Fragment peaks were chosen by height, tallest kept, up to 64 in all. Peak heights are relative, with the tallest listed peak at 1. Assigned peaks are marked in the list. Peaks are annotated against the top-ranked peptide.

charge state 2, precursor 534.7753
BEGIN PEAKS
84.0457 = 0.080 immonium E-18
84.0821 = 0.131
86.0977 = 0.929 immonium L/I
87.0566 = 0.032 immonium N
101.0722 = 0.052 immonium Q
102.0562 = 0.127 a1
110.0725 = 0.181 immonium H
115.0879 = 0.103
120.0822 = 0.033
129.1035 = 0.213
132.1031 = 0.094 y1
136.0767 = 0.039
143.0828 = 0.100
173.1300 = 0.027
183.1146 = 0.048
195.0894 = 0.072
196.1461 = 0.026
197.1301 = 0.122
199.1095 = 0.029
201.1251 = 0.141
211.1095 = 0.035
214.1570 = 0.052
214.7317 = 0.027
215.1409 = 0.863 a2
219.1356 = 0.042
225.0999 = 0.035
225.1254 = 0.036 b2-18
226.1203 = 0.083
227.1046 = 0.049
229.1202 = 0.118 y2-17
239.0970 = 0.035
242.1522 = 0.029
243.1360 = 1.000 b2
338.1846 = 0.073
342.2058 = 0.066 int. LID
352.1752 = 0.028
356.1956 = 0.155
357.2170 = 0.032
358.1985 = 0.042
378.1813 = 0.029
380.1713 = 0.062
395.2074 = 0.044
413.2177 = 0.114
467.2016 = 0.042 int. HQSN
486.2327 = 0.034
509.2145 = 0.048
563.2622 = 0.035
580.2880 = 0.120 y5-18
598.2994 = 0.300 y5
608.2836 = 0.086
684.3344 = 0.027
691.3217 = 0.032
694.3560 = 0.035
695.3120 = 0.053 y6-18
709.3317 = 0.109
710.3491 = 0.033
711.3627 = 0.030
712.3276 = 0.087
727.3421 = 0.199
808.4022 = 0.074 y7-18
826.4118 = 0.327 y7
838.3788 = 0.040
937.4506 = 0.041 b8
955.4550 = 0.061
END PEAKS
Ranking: {"ELIDHQSNL": "tentative", "ELDLSHNQL": "speculative", "ELDLSHNQI": "speculative"}
Measured neutral mass: 1067.536 Da

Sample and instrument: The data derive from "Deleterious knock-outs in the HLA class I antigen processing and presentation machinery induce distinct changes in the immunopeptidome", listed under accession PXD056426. The sample originates from Homo sapiens. Recorded for this sample: strain: HAP1; material: cultured cells; extract: HLA class I immunopeptides (W6/32 immunoprecipitation). These are peptides measured without any protease digest. Spectra were recorded on Q Exactive HF using HCD fragmentation.